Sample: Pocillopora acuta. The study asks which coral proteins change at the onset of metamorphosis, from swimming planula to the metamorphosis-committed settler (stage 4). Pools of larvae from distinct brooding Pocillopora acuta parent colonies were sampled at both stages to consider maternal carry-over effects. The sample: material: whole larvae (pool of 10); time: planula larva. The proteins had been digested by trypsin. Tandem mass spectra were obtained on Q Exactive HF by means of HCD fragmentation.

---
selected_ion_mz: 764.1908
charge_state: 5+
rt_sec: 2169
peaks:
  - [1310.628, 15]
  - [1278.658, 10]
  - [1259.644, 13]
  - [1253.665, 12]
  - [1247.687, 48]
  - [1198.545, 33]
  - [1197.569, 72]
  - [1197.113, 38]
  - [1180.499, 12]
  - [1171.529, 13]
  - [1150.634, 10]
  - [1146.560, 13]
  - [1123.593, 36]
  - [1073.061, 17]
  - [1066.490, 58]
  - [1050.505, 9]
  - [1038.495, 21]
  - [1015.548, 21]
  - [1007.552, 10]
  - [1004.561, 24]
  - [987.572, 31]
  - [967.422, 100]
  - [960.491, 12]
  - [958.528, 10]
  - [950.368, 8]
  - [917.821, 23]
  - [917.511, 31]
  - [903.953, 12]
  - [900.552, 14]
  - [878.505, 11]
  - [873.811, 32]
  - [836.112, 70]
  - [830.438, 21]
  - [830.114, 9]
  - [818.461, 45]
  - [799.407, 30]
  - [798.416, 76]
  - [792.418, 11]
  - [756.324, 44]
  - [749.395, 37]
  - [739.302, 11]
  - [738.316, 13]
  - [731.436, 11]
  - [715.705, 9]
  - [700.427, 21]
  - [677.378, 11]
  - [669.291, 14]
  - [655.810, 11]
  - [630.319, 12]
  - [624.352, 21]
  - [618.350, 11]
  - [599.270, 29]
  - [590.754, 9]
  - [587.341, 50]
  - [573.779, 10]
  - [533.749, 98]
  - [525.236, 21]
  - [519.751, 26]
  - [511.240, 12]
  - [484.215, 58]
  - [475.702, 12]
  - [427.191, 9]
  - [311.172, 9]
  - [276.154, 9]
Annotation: 967.42 b9, 533.75 b10++, 798.42 y22+++, 836.11 y23+++, 1066.49 b10, 484.22 b9++, 587.34 y5, 1247.69 y11, 756.32 b7, 1197.11 y22++, 749.40 y21+++, 1123.59 y21++, 873.81 y24+++, 987.57 y9, 599.27 b11++, 624.35 y11++, 1038.50 a10, 525.24 b10-NH3++, 1015.55 y19++, 700.43 y6, 1073.06 y20++, 1310.63 b12, 669.29 b6, 900.55 y8, 738.32 b7-H2O, 1180.50 b11-NH3, 1253.67 y23++, 475.70 b9-NH3++, 739.30 b7-NH3, 655.81 b12++, 677.38 y19+++, 958.53 y17++, 1150.63 y10, 590.75 b11-NH3++, 311.17 int. PNV, 427.19 b8++, 276.15 y2, 715.71 y20+++
Shortlist:
- NGDRPESPNVMIIFTDGGTHKSSKPYSTVLPTLEK as its M+1 isotope - firm
Elemental formula: C167H267N45O55S
Intensity explained: 70%
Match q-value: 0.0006
Neutral mass: 3815.918 Da (M+1 peak)